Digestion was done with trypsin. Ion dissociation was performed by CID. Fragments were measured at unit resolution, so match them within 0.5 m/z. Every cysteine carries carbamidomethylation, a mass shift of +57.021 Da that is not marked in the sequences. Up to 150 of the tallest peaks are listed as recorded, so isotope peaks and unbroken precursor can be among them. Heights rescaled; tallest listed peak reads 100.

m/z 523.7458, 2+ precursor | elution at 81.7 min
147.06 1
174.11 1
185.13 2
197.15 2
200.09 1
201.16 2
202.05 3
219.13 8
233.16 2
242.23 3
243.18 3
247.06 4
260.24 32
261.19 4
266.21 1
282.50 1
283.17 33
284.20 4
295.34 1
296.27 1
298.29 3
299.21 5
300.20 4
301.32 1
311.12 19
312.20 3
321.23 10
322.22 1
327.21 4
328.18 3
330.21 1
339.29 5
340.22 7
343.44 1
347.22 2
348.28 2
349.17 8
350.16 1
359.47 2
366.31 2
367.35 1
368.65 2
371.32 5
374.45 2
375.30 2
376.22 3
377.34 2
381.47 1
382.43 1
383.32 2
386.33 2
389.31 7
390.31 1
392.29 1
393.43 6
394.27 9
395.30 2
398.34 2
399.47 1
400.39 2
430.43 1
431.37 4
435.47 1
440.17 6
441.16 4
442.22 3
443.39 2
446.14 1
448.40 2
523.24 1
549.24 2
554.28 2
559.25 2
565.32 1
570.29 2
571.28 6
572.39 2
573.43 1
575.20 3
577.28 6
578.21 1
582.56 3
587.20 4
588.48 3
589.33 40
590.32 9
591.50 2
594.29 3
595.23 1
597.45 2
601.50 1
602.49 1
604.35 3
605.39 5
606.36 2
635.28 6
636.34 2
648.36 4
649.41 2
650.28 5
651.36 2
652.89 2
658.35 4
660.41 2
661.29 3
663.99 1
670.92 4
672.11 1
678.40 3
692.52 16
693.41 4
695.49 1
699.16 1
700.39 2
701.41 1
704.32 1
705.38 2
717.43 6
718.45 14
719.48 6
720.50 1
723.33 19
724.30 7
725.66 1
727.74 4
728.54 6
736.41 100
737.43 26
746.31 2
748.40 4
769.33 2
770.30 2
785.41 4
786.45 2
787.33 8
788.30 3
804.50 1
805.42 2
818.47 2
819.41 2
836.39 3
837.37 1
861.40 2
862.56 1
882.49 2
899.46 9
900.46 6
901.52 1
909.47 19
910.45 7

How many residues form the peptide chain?
Its length is 8 residues.

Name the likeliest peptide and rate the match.
M[Oxidation]YFEAELK
Posterior probability: 99%
Close rivals: n/a

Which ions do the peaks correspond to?
y2	260.24
y3	389.31
y5	589.33
y6	736.41
y7	899.46
b2	311.12
b4	587.20
b5	658.35
b6	787.33
y2-H2O	242.23
y6-H2O	718.45
b3-H2O	440.17
b6-H2O	769.33
a2	283.17
y3 isotope	390.31
y5 isotope	590.32
y6 isotope	737.43
b6 isotope	788.30

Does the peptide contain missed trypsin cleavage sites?
There are none.

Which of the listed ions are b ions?
b2, b4, b5 and b6.

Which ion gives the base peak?
That's y6 at m/z 736.41, in other words the last 6 residues (FEAELK), charge 1+.

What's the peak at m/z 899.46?
Ion: y7. m/z: 899.46. Corresponds to the last 7 residues (YFEAELK), charge 1+.